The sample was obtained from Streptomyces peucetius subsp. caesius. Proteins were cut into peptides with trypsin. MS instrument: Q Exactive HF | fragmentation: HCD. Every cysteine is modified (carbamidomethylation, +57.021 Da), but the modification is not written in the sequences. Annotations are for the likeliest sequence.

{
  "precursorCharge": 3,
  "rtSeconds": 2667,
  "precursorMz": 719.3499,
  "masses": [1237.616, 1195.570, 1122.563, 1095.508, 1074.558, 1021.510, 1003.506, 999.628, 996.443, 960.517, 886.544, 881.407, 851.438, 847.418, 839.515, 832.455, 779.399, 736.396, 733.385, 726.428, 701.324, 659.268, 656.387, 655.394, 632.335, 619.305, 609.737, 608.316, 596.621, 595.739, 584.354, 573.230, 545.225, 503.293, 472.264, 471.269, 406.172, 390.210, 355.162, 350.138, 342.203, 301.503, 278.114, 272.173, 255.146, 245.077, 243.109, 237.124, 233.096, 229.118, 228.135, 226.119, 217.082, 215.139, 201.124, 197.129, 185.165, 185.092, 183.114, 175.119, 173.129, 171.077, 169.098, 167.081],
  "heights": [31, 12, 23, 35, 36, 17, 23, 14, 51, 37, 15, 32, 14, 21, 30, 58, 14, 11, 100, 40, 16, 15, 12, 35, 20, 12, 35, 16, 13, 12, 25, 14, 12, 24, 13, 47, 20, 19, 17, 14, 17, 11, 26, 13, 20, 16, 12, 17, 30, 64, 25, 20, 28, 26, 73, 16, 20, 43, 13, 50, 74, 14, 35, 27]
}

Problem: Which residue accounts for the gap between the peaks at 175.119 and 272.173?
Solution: The two peaks differ by 97.054; this matches proline (P), residue mass 97.053.

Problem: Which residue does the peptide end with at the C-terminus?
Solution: Arginine, i.e. R.

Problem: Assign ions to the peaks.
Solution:
| m/z | ion |
|---|---|
| 175.119 | y1 +R |
| 272.173 | y2 +P |
| 471.269 | y5 +GAA |
| 584.354 | y6 +I |
| 655.394 | y7 +A |
| 726.428 | y8 +A |
| 839.515 | y9 +L |
| 217.082 | b2 +TD |
| 545.225 | b10++ |
| 609.737 | b11++ +E |
| 659.268 | b12++ +V |
| 255.146 | y2-NH3 |
| 342.203 | int. EVL |

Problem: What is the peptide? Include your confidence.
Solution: TDDGEEHPAHEVLAAIGAAPR
Estimated probability: 99%

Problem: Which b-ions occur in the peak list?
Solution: b2, b10, b11 and b12.

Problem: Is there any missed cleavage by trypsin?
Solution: No site was missed.

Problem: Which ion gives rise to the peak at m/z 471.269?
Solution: Ion y5 is the peak at m/z 471.269: the last 5 residues (GAAPR), charge 1+.

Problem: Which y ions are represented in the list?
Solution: y1, y2, y5, y6, y7, y8 and y9.